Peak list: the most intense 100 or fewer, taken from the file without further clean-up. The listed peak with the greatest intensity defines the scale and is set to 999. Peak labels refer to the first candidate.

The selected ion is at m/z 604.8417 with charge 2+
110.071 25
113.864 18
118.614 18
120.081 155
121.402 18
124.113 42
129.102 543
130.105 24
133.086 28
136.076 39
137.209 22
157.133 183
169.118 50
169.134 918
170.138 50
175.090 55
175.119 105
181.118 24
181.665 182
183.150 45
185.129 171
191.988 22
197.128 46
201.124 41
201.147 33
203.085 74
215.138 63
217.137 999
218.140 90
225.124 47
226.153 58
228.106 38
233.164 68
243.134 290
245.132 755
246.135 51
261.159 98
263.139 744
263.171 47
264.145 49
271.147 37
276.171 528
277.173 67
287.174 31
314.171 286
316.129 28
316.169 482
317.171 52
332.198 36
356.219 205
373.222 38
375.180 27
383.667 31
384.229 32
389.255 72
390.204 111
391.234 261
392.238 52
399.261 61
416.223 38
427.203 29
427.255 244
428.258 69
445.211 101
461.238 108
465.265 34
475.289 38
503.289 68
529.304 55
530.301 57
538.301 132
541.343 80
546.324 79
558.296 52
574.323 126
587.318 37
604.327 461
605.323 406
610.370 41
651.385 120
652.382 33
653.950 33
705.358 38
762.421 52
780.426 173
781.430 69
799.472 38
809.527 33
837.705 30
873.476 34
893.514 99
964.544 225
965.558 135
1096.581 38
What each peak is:
263.14,y_2 +PF
391.23,y_3 +K
538.30,y_4 +F
651.39,y_5 +L
780.43,y_6 +E
893.51,y_7 +L
964.54,y_8 +A
245.13,b_2 +LM
316.17,b_3 +A
558.30,b_5 +LE
373.22,y_3-H2O
762.42,y_6-H2O
465.27,b_8-NH3^2
217.14,a_2
530.30,a_5
157.13,AL-CO internal
175.09,MA-CO internal
185.13,AL internal
203.09,MA internal
215.14,LE-CO internal
225.12,LE-H2O internal
226.15,KP internal
233.16,LF-CO internal
243.13,LE internal
261.16,LF internal
276.17,FK internal
314.17,ALE internal
356.22,LEL internal
389.26,LFK internal
390.20,ELF internal
427.26,ALEL internal
445.21,MALE internal
503.29,LELF internal
120.08,imm(F)
218.14,a_2 M+1
246.14,b_2 M+1
264.15,y_2 M+1
277.17,FK internal M+1
317.17,b_3 M+1
392.24,y_3 M+1
428.26,ALEL internal M+1
781.43,y_6 M+1
Matches: {"LMALELFKPF": "confident"}
Chemical formula: C60H93N11O13S
Error: +1.1 ppm
Intensity explained: 62%
Bonds covered: 7 of 9
Protein: DNA-directed RNA polymerase subunit beta' (rpoC, P9WGY7)
Protein positions: 446-455
Termini: one end was not made by the enzyme

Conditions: The sample comes from Mycobacterium tuberculosis H37Rv. Cleaved with trypsin. Mass spectrometer: Orbitrap Eclipse.